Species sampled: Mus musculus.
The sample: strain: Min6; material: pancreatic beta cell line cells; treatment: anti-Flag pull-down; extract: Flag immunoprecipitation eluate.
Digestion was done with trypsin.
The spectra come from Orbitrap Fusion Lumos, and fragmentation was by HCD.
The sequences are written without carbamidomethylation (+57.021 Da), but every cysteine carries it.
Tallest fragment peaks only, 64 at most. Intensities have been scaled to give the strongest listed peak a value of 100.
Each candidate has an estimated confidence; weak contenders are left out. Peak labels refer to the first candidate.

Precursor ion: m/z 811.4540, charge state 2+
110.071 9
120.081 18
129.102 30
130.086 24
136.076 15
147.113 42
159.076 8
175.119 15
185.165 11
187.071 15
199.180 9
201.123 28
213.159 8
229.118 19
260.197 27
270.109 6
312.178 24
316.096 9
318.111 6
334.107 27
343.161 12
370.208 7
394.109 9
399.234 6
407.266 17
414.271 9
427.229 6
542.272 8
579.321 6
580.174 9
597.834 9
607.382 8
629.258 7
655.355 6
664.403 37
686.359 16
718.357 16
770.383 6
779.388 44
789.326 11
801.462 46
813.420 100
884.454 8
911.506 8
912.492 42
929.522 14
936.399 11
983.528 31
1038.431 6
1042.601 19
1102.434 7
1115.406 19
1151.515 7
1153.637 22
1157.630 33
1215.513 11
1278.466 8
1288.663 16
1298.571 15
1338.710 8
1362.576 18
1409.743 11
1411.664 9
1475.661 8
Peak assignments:
- 175.12: y1 +R
- 813.42: y8
- 912.49: y9 +V
- 983.53: y10 +A
- 1153.64: y12 +GL
- 1338.71: y15 +GGA
- 1409.74: y16 +A
- 213.16: b2 +LV
- 185.17: a2
Sequence: LVAGGAGLAVPGGLGEQR
Confidence in the match: probable, 90%
Lower-ranked matches: none
Molecular formula: C70H120N22O22
Monoisotopic mass: 1620.8948 Da
Precursor error: -0.8 ppm
Cleavages seen: 7 of 17
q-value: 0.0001
Protein: Polycystin-2 (Pkd2, O35245)
Taxon: Mus musculus
Likely co-fragmented peptide: GEM(+15.99)MDLQHGSLFLK, 2+, precursor 811.39. Ions: y1 147.11, b2 187.07, y2 260.20, b3 334.11, y3 407.27, b5 580.17, y5 607.38, y6 664.40, y7 801.46, y8 929.52, y9 1042.60, b10 1102.43, y10 1157.63, b11 1215.51, y11 1288.66, b12 1362.58, b13 1475.66